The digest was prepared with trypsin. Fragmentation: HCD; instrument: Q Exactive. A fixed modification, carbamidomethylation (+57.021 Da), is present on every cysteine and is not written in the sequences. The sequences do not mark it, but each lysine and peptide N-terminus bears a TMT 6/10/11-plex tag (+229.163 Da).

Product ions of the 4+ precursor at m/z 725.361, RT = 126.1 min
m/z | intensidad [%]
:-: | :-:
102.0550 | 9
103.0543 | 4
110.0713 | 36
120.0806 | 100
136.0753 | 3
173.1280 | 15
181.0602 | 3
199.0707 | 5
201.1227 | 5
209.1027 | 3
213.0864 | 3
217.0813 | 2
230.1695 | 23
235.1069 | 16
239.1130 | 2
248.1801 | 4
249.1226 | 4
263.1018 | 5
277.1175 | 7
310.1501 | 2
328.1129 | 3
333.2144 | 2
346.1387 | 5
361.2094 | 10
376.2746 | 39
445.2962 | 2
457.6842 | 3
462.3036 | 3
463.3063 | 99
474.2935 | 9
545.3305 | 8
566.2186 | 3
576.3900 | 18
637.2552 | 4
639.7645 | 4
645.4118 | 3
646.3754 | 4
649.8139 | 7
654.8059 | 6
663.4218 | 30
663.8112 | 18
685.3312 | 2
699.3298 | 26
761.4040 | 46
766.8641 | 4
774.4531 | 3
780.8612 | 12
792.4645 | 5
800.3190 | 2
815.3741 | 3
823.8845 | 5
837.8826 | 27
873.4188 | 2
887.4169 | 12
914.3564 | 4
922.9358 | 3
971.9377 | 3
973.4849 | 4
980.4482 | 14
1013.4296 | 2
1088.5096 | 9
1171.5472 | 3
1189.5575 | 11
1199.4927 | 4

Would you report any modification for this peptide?
Negative.

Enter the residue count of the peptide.
22 residues in total.

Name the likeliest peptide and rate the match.
MIATDPDDTHAYNVADFESLSK, 99%

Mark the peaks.
120.0806 imm(F) | 463.3063 y2 | 761.4040 b5 | 376.2746 y1 | 110.0713 imm(H) | 663.4218 y4 | 837.8826 b13++ | 699.3298 b11++ | 230.1695 intact tag | 663.8112 b10++ | 576.3900 y3 | 235.1069 internal-AY | 173.1280 internal-SL-CO | 980.4482 b16++ | 780.8612 b12++ | 887.4169 b14++ | 1189.5575 b9 | 361.2094 b1 | 474.2935 b2 | 102.0550 imm(E) | 1088.5096 b8 | 545.3305 b3 | 277.1175 internal-FE | 654.8059 b10-H2O++ | 199.0707 internal-TD-H2O | 792.4645 y5 | 263.1018 internal-DF | 201.1227 internal-SL | 646.3754 b4 | 249.1226 internal-FE-CO | 637.2552 internal-PDDTHA | 973.4849 b7 | 774.4531 y5-H2O | 209.1027 internal-HA | 136.0753 imm(Y) | 971.9377 b16-NH3++ | 922.9358 b15++ | 645.4118 y4-H2O | 328.1129 internal-DPD | 566.2186 internal-PDDTH | 1171.5472 b9-H2O | 213.0864 internal-DP | 445.2962 y2-H2O | 333.2144 a1 | 239.1130 internal-TH | 310.1501 internal-THA | 217.0813 internal-TD

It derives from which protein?
Collagen alpha-1(XII) chain (Col12a1, Q60847), residues 1345 to 1366.

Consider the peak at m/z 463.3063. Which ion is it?
m/z 463.3063 is assigned as y2, that is, the last 2 residues (SK), charge 1+.

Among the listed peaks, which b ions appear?
b1, b2, b3, b4, b5, b7, b8, b9, b10, b11, b12, b13, b14, b15 and b16.